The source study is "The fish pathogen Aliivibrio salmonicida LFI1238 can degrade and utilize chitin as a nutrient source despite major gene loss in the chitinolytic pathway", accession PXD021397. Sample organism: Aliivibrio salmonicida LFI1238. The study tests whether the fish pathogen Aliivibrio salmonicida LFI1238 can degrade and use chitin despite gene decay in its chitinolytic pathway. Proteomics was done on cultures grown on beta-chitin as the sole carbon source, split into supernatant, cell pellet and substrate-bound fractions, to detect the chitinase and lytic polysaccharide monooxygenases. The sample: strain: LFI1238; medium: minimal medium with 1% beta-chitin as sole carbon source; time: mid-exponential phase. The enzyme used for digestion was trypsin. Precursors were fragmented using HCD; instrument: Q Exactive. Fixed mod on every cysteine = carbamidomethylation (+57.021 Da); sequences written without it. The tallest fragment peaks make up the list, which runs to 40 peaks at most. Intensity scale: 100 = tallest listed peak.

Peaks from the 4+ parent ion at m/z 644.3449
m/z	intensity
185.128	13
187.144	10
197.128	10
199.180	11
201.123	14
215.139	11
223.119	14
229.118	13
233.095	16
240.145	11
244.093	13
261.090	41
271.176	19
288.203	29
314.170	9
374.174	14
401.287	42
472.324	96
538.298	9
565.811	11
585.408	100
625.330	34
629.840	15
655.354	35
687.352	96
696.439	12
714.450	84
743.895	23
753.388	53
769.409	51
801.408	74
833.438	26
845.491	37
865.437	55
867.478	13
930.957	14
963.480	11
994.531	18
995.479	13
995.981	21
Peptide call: M[Oxidation]RPYLSRPLQDLDQMELALLR
Confidence in the match: secure
Alternative assignments: nothing close
Mods: oxidation on M1
Monoisotopic mass: 2573.3458 Da
Precursor error: +1.8 ppm
Bond coverage: 11 of 20
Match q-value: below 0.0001
Source protein: Transcription antitermination protein NusB (nusB, B6EIA0)
Measured neutral mass: 2573.350 Da
Fragment annotation: {"y5": 585.41, "y4": 472.32, "b11(2+)": 687.35, "y6": 714.45, "b13(2+)": 801.41, "b14(2+)": 865.44, "y3": 401.29, "int(ME)": 261.09, "y7": 845.49, "y2": 288.20, "b12(2+)": 743.90, "b16(2+) iso1": 995.98, "y2-17": 271.18, "int(ME-28)": 233.10, "b10(2+)": 629.84, "int(LS)": 201.12, "b15(2+)": 930.96, "b6-17(2+)": 374.17, "int(QD)": 244.09, "int(LA)": 185.13, "int(DL)": 229.12, "b16(2+)": 995.48, "y6-18": 696.44, "b9(2+)": 565.81, "b2-64": 240.15, "int(ELA)": 314.17}